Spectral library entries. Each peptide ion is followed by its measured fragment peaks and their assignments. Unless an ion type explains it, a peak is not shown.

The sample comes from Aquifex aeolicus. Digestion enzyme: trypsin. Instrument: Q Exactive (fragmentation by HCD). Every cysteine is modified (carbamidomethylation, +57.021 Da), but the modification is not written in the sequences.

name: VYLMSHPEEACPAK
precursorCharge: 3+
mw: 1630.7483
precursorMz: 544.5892
mz_values: [201.123, 225.099, 235.144, 263.139, 315.203, 356.141, 451.207, 469.223, 519.740, 563.254, 628.773, 685.318, 766.845, 767.342, 901.409]
intensity_values: [8, 14, 80, 27, 22, 8, 14, 9, 16, 11, 17, 36, 16, 17, 100]
assignment: ["y2-NH3", "int(SH)", "a2", "b2", "y3", "int(MSH)", "y8^2+", "int(LMSH)", "y9^2+", "y10^2+", "y11^2+", "y12^2+", "y13^2+", "y13^2+ M+1", "y8"]
Est. probability: 99%

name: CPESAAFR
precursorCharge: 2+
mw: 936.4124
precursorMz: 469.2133
mz_values: [175.119, 199.107, 227.103, 258.092, 380.194, 387.133, 389.198, 393.226, 460.208, 464.262, 551.296, 662.331, 680.337, 777.388]
intensity_values: [40, 14, 21, 17, 17, 17, 57, 24, 46, 28, 100, 28, 97, 51]
assignment: ["y1", "int(PE-CO)", "int(PE)", "b2", "y7-H2O^2+", "b3", "y7^2+", "y3", "p-H2O^2+", "y4", "y5", "y6-H2O", "y6", "y7"]
Est. probability: 99%

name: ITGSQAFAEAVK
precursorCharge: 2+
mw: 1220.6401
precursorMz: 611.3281
mz_values: [187.144, 197.129, 215.139, 254.148, 517.298, 664.367, 735.397, 759.361, 846.432, 863.453, 950.487, 1007.513, 1108.558]
intensity_values: [64, 42, 71, 18, 20, 45, 64, 14, 15, 26, 21, 100, 56]
assignment: ["a2", "b2-H2O", "b2", "b3-H2O", "y5", "y6", "y7", "b8-NH3", "y8-NH3", "y8", "y9", "y10", "y11"]
Est. probability: 99%

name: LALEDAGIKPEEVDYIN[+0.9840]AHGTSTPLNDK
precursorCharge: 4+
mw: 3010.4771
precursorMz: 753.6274
mz_values: [157.134, 185.128, 215.138, 227.103, 243.134, 245.077, 249.159, 262.140, 277.155, 298.212, 344.146, 535.268, 535.765, 570.785, 586.321, 628.300, 743.690, 766.374, 823.888, 824.074, 824.405, 862.419, 905.436, 932.468, 943.131, 966.809, 1050.991]
intensity_values: [90, 100, 25, 20, 34, 26, 71, 32, 54, 20, 18, 15, 20, 16, 28, 16, 16, 22, 18, 23, 40, 46, 62, 49, 74, 34, 70]
assignment: ["a2", "b2", "int(LE-CO)", "int(PE)", "int(LE)", "int(ED)", "int(YI-CO)", "y2", "int(YI)", "b3", "int(EVD)", "y10^2+", "y10^2+ M+1", "y11^2+", "y5", "y12^2+", "y20^3+", "y14^2+", "y15^2+", "y23^3+", "y23^3+ M+1", "y24^3+", "y25^3+", "y9", "y26^3+", "y27^3+", "y19^2+"]
Est. probability: 98%